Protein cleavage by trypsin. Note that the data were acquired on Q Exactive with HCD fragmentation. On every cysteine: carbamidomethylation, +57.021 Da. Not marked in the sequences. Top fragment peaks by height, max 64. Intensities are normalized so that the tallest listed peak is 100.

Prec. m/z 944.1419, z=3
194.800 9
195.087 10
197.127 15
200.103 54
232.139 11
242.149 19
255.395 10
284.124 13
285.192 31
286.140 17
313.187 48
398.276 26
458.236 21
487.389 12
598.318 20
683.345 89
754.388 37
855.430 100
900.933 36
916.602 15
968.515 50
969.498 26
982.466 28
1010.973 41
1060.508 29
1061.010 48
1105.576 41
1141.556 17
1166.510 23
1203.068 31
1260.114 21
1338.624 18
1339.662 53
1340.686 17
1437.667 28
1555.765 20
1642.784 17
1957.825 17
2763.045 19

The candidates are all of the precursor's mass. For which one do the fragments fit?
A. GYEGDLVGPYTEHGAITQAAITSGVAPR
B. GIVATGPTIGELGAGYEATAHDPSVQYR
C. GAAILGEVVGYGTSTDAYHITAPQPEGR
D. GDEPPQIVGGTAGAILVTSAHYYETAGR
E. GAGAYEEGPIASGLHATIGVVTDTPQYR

Candidate C.

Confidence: firm
Fragment matches: 200.103 b3, 232.139 y2, 284.124 int. PEG, 285.192 a4, 286.140 int. GEV, 313.187 b4, 458.236 y4, 683.345 y6, 754.388 y7, 855.430 y8, 900.933 y17^2, 968.515 y9, 982.466 y18^2, 1010.973 y19^2, 1060.508 y20^2, 1061.010 y20^2+i, 1105.576 y10, 1203.068 y23^2, 1339.662 y12, 1437.667 y13-17, 1555.765 y14, 1642.784 y15